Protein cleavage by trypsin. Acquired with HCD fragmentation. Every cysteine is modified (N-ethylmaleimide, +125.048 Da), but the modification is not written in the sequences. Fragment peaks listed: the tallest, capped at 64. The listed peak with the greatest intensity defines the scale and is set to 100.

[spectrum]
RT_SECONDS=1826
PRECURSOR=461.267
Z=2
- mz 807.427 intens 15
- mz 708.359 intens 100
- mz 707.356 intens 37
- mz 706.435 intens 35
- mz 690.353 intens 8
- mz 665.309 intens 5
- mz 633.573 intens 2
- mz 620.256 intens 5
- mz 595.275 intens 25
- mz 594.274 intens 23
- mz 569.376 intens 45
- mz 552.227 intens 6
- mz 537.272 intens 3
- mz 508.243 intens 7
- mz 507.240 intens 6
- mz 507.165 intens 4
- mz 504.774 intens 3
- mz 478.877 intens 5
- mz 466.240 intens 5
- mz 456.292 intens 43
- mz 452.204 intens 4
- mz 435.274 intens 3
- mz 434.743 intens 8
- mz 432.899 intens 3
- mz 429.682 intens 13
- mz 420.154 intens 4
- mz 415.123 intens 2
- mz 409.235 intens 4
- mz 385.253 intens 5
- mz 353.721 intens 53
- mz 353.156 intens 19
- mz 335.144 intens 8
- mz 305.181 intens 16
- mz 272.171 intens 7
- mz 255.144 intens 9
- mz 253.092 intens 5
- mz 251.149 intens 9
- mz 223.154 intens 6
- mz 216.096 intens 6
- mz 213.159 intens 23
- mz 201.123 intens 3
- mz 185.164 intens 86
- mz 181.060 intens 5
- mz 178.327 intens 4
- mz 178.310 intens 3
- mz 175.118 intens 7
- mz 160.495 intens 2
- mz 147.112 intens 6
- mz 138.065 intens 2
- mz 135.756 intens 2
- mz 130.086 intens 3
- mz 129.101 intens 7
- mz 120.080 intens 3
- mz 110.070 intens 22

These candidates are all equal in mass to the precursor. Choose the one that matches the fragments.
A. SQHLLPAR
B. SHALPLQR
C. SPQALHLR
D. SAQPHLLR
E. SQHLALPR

SQHLALPR, choice E. b and y ion matches: 8 for A, 1 for B, 1 for C, 1 for D and 11 for E.

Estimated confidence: near certain
Peak identities: 110.070 is immonium H | 175.118 is y1 | 216.096 is b2 | 255.144 is y2-NH3 | 272.171 is y2 | 335.144 is b3-H2O | 353.156 is b3 | 353.721 is y6 2+ | 385.253 is y3 | 409.235 is y7-NH3 2+ | 456.292 is y4 | 466.240 is b4 | 537.272 is b5 | 569.376 is y5 | 706.435 is y6
Further peaks fit a co-eluting peptide: LVLSSDGTK/2 at m/z 460.26, with 147.112 is y1 | 213.159 is b2 | 305.181 is y3 | 507.240 is y5 | 594.274 is y6 | 707.356 is y7